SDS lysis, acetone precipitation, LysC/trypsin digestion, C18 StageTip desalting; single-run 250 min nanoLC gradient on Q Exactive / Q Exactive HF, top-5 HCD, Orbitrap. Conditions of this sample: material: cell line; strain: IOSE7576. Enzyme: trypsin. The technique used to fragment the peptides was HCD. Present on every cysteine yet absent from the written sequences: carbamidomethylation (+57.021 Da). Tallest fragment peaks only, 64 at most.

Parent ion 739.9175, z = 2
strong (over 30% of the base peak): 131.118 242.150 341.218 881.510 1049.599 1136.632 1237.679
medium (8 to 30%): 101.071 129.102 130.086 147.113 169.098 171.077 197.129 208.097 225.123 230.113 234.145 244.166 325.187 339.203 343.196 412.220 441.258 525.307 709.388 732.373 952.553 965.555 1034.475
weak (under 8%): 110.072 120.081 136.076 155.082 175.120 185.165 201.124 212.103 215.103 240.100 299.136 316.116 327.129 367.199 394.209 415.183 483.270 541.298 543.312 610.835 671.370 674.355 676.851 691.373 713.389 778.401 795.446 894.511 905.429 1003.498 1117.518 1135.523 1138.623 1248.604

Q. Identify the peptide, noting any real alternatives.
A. LQTSPAPIQTTPPK, 99%

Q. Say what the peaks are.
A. imm. Q (101.071); y1-H2O (129.102); y1-NH3 (130.086); y1 (147.113); PA internal (169.098); QT-H2O internal (212.103); b2-NH3 (225.123); QT internal (230.113); b2 (242.150); y2 (244.166); b3-H2O (325.187); PIQ internal (339.203); y3 (341.218); b3 (343.196); b4-H2O (412.220); y8^2 (441.258); y10^2 (525.307); PIQTT internal (541.298); y5 (543.312); y12-NH3^2 (610.835); y6 (671.370); y8 (881.510); y9 (952.553); y10 (1049.599); y11 (1136.632); y12 (1237.679)